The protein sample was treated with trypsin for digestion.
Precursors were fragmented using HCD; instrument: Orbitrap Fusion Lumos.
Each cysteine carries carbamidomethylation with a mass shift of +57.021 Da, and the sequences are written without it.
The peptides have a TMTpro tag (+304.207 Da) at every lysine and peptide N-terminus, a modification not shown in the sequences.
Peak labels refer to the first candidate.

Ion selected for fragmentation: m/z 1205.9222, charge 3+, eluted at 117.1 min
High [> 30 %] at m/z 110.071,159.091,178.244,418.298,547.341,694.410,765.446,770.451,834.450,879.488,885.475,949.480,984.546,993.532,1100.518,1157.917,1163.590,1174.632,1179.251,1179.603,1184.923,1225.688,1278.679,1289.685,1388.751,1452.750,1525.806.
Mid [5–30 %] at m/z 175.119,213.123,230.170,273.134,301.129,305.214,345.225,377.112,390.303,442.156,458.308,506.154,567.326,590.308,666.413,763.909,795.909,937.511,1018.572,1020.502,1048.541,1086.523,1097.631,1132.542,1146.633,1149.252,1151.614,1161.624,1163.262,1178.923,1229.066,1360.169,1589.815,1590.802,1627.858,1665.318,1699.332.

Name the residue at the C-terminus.
Arginine, i.e. R.

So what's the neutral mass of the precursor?
Neutral mass: 3614.745 Da; formula: (m/z − 1.00728) × 3.

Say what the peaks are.
ion	m/z
y1	175.12
y3	345.23
y4	458.31
y7	834.45
y8	949.48
y9	1048.54
y10	1161.62
y12	1289.69
y13	1452.75
y14	1589.82
b1	418.30
b2	547.34
b3	694.41
b4	765.45
b5	879.49
b7	993.53
b8	1179.60
b9	1278.68
y7-CH4SO	770.45
y8-CH4SO	885.48
y9-CH4SO	984.55
y10-CH4SO	1097.63
y12-CH4SO	1225.69
y13-CH4SO	1388.75
y14-CH4SO	1525.81
a1	390.30
a3	666.41
a8	1151.61
internal-HY-CO	273.13
internal-HY	301.13
internal-M(ox)ND	377.11
internal-M(ox)NDE	506.15
imm H	110.07
imm W	159.09
tag ion	305.21

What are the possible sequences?
* LEFANGGWVM(ox)NDEAATHYGAIVDQM(ox)TLGLR [0.99]